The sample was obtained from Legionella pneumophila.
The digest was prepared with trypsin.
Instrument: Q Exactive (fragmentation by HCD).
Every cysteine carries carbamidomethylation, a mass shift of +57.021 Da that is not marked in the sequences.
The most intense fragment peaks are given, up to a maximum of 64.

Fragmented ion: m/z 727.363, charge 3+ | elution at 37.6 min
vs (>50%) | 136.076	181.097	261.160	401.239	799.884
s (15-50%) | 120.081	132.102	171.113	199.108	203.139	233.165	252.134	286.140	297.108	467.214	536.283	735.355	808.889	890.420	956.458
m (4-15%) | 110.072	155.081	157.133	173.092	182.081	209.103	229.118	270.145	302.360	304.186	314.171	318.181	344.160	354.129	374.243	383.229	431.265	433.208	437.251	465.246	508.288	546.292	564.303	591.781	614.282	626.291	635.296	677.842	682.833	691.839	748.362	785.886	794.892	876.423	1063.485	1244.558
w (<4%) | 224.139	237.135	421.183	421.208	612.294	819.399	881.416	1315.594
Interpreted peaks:
y1 +L: 132.102
y2 +A: 203.139
y3 +T: 304.186
y4 +P: 401.239
y5 +Y: 564.303
b2 +VE: 229.118
b4 +VH: 465.246
b5 +A: 536.283
b7 +PD: 748.362
b8 +A: 819.399
b9 +H: 956.458
b11++ +PE: 591.781
b12++ +S: 635.296
b13++ +I: 691.839
b14++ +S: 735.355
b15++ +F: 808.889
b16++ +Y: 890.420
y4-H2O: 383.229
y5-H2O: 546.292
b12-H2O++: 626.291
b13-H2O++: 682.833
b15-H2O++: 799.884
b16-H2O++: 881.416
a4: 437.251
a5: 508.288
int(TA-H2O): 155.081
int(PT-CO): 171.113
int(TA): 173.092
int(PT-H2O): 181.097
int(PT): 199.108
int(HA): 209.103
int(VH): 237.135
int(PTA-H2O): 252.134
int(PTA): 270.145
int(HAPD): 421.183
int(YPTA): 433.208
imm(H): 110.072
imm(F): 120.081
imm(Y): 136.076
ID: VEVHAPDAHPESISFYPTAL (99%)
Molecular formula: C100H146N24O31
Calculated mass: 2179.0586 Da
From protein: UPF0422 protein lpg2959 (lpg2959, Q5ZRC3)
Residues: 92-111
Species: Legionella pneumophila